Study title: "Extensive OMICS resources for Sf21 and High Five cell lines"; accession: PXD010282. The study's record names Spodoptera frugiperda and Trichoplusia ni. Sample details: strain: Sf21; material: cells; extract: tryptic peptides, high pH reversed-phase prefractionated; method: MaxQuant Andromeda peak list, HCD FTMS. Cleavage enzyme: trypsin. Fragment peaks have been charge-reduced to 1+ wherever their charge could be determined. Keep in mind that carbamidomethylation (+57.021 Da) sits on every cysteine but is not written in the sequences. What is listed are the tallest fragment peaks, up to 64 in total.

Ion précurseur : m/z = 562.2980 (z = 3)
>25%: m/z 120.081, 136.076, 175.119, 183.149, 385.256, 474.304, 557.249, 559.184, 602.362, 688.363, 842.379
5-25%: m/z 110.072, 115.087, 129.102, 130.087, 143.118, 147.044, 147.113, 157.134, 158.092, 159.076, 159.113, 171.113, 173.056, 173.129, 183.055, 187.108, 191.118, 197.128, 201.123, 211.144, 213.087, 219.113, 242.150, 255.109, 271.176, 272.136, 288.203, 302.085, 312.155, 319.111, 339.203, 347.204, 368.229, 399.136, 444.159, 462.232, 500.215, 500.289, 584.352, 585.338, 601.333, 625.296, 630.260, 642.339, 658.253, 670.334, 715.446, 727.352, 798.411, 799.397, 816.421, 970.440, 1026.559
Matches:
1. DRPMGLGDQLQSVIR | 0.99
Modified residues: none | Formula: C70H121N23O23S | Mass error: -0.3 ppm | Matched intensity: 35% | Backbone bonds with an ion: 10 of 14 | Measured neutral mass: 1683.872 Da | Order not fixed by the main ion series: D1-R2, P3-G5, S12-V13
Explained peaks: 175.119 y1, 288.203 y2, 474.304 y4, 602.362 y5, 715.446 y6, 272.136 b2, 557.249 b5, 670.334 b6, 727.352 b7, 842.379 b8, 970.440 b9, 158.092 y1-NH3, 271.176 y2-NH3, 584.352 y5-H2O, 585.338 y5-NH3, 255.109 b2-NH3, 642.339 a6